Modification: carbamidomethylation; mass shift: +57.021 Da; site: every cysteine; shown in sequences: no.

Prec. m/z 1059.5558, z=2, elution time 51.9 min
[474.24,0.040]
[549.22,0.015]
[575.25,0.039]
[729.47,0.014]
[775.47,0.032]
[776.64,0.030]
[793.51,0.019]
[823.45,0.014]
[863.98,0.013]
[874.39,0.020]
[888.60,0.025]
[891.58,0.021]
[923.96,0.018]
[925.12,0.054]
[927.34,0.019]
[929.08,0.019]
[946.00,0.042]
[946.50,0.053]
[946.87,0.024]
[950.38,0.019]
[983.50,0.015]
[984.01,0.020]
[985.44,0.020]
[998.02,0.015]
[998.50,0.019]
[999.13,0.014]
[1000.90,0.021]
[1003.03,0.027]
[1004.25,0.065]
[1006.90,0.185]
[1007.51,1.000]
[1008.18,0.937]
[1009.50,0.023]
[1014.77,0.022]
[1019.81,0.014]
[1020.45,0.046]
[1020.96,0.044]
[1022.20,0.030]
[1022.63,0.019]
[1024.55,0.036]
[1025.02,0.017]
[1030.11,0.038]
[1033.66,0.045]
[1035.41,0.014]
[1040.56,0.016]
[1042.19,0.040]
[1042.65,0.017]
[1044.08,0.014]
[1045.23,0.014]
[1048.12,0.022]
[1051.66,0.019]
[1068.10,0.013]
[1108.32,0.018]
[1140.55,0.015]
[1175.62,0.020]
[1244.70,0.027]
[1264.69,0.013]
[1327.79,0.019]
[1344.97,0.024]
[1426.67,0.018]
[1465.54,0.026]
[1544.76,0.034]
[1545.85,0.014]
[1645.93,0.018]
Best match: VGDIMTEENKLITVTPETK
Posterior probability: 0.90
Modifications: none
Molecular formula: C91H156N22O33S
Calculated mass: 2117.0926 Da
Share of listed intensity explained: 4%
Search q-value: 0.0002
Neutral mass: 2117.097 Da
Residues the ladder does not order: V1-L11, T13-V14, P16-K19
Fragment ions: 474.24 = y4, 575.25 = y5, 775.47 = y7, 888.60 = y8

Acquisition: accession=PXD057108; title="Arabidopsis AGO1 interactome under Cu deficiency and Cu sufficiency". Organism: Arabidopsis thaliana. Conditions of this sample: strain: Col-0; material: seedlings; time: 12 days growth; extract: Strep-Tactin affinity purification of TST-AGO1 complexes. The peptides result from digestion with trypsin. The instrument was Orbitrap Fusion, and the fragmentation method was CID. The fragment scans are low resolution (about ±0.5 m/z).